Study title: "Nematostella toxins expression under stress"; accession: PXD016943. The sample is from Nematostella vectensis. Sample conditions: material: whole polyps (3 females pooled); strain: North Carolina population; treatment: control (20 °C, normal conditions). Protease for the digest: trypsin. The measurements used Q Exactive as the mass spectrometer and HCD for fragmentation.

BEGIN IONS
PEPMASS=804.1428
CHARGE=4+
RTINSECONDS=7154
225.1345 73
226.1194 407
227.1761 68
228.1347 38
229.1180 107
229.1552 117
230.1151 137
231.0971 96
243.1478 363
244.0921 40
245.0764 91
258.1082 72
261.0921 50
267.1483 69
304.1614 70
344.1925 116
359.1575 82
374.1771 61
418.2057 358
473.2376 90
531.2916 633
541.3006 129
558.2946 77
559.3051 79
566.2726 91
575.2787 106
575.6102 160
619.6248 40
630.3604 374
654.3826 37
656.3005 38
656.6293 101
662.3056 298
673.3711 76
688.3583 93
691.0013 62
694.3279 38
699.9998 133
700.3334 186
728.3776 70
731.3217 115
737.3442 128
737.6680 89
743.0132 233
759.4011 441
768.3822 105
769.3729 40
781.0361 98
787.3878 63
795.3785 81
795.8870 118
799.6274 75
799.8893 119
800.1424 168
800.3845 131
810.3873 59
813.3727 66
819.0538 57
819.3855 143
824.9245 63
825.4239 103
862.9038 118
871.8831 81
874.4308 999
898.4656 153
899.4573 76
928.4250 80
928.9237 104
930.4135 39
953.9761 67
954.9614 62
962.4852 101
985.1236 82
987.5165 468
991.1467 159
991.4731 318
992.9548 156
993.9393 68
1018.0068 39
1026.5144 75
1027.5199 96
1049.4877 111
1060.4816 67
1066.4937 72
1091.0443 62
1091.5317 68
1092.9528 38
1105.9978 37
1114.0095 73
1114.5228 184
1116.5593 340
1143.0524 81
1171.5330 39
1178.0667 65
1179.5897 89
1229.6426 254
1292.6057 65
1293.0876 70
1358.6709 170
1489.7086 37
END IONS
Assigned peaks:
y2 +ER: 304.1614
y3 +N: 418.2057
y4 +L: 531.2916
y5 +V: 630.3604
y6 +E: 759.4011
y7 +D: 874.4308
y8 +I: 987.5165
y9 +E: 1116.5593
y10 +L: 1229.6426
y11 +E: 1358.6709
y12 +M: 1489.7086
y17++: 1027.5199
y20++ +ATE: 1178.0667
y25+++: 991.1467
b2 +NK: 243.1478
b3 +T: 344.1925
b4 +E: 473.2376
b6 +EE: 731.3217
b8 +QA: 930.4135
b15++: 862.9038
b15+++: 575.6102
b16++ +M: 928.4250
b17++ +E: 992.9548
b17+++: 662.3056
b18++ +L: 1049.4877
b18+++: 699.9998
b19++ +E: 1114.0095
b19+++: 743.0132
b21+++ +ID: 819.0538
b22++ +E: 1292.6057
y16-NH3++: 954.9614
b2-H2O: 225.1345
b2-NH3: 226.1194
b12-H2O++: 700.3334
precursor-H2O++++: 799.6274
precursor-NH3++++: 799.8893
int LN: 228.1347
int ID: 229.1180
int EQ-CO: 230.1151
int TE: 231.0971
int NE: 244.0921
int DE: 245.0764
int EQ: 258.1082
int ME: 261.0921
int MEL: 374.1771
precursor-NH3++++ isotope: 800.1424
b21+++ isotope: 819.3855
b16++ isotope: 928.9237
y25+++ isotope: 991.4731
Best match: NKTEEEQATEKELGHMELEIDEVLNER
Match confidence: firm
PTMs: none; Molecular formula: C133H217N37O53S; Calculated mass: 3212.5143 Da; Intensity explained: 69%; Backbone bonds with an ion: 18 of 26; Protein's organism: Nematostella vectensis; Stretches of unproven order: N1-K2, T9-E10, K11-H15, E26-R27